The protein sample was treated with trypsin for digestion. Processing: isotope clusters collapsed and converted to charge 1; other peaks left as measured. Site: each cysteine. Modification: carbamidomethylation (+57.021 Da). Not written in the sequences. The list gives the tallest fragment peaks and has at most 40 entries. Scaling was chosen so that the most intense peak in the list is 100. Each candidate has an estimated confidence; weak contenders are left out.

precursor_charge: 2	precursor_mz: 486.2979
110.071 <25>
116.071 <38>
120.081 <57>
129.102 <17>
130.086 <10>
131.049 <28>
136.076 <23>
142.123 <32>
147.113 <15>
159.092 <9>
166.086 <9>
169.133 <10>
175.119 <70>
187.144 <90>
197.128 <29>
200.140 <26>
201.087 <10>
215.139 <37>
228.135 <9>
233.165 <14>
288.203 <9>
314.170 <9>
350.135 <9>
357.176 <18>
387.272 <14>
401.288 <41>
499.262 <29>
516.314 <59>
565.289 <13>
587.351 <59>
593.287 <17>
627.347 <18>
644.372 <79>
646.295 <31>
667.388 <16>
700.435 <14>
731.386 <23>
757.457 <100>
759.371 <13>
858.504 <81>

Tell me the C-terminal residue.
Arginine (R).

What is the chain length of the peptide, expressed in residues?
Peptide length = 8 residues.

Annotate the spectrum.
175.119 = y1 +R, 288.203 = y2 +I, 401.288 = y3 +L, 516.314 = y4 +D, 644.372 = y5 +Q, 757.457 = y6 +L, 858.504 = y7 +T, 215.139 = b2 +IT, 627.347 = y5-NH3, 197.128 = b2-H2O, 187.144 = a2, 357.176 = int. LQD

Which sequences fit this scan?
  ITLQDLIR, probability 99%

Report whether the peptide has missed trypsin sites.
No site was missed.